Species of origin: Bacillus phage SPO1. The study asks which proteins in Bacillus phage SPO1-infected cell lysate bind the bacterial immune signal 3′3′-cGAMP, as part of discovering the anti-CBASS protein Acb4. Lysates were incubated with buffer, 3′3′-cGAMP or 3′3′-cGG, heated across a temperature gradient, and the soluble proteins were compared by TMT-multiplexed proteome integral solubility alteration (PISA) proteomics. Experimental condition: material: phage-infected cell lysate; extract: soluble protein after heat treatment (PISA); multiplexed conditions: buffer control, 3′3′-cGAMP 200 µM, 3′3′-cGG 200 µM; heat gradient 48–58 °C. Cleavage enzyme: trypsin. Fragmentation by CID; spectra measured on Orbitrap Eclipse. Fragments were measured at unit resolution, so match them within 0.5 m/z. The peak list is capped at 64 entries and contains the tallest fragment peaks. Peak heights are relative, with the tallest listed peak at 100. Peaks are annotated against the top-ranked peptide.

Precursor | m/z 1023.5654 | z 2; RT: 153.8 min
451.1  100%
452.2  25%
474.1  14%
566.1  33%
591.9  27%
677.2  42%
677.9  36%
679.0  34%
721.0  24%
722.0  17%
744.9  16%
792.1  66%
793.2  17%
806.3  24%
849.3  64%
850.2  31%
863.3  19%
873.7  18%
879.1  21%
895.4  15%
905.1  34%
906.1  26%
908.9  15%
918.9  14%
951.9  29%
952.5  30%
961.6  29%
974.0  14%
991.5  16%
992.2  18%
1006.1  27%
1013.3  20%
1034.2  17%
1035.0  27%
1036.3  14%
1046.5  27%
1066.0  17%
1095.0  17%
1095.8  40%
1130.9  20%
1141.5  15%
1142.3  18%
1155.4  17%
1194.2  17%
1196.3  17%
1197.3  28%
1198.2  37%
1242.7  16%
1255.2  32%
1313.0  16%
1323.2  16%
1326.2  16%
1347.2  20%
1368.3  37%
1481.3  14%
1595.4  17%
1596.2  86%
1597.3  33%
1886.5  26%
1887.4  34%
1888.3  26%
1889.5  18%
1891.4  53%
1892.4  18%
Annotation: y1+ at 451.1 | y1+ iso1 at 452.2 | y2+ at 566.1 | b3+ at 591.9 | b4+ at 721.0 | b5+ or y4+ at 792.1 | y5+ at 849.3 | y5+ iso1 at 850.2 | b6+ at 905.1 | b7+ at 1034.2 | y7+ at 1141.5 | b8+ at 1197.3 | b12+ at 1595.4
Matches:
1. (tmtpro)-SAEEALEYGLIDK(tmtpro)	0.99
PTMs: a TMTpro tag on the N-terminus and a TMTpro tag on K13
Chemical formula: C79[13C]14H150N16[15N]4O30
Calculated monoisotopic mass: 2045.1178 Da
Backbone bonds with an ion: 7 of 12
Precursor neutral mass: 2045.116 Da